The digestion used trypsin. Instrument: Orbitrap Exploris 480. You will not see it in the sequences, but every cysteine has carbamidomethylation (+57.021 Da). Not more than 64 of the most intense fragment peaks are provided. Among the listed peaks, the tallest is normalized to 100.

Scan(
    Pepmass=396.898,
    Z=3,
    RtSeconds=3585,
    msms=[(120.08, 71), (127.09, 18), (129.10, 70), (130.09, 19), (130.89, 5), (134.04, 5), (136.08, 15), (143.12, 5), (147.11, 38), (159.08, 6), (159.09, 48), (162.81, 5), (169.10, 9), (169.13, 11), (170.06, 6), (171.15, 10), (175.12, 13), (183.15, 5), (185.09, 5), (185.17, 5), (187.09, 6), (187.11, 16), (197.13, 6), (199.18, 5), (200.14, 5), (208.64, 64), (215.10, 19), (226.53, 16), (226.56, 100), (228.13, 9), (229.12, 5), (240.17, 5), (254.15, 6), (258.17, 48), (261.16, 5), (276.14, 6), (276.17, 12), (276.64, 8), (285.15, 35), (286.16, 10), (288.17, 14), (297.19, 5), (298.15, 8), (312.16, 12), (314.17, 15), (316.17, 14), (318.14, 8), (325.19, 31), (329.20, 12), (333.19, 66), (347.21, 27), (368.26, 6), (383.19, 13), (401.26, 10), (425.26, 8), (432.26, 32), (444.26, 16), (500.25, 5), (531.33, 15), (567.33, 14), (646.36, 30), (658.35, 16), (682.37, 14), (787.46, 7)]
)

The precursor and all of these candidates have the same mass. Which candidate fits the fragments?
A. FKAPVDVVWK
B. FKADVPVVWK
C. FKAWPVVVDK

Candidate A. How many b and y ions does each candidate match? 9 for A, 7 for B and 3 for C.

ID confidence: confident, 99%
What each peak is: y1 = 147.11, y2 = 333.19, y3 = 432.26, y4 = 531.33, y5 = 646.36, b2 = 276.17, b3 = 347.21, b4 = 444.26, b6 = 658.35, y1-18 = 129.10, y1-17 = 130.09, y2-17 = 316.17, b3-18 = 329.20, int. KAP = 297.19, int. PVD = 312.16, int. VDV = 314.17, int. APVD = 383.19, int. DVVW = 500.25, Imm-F = 120.08, Imm-W = 159.09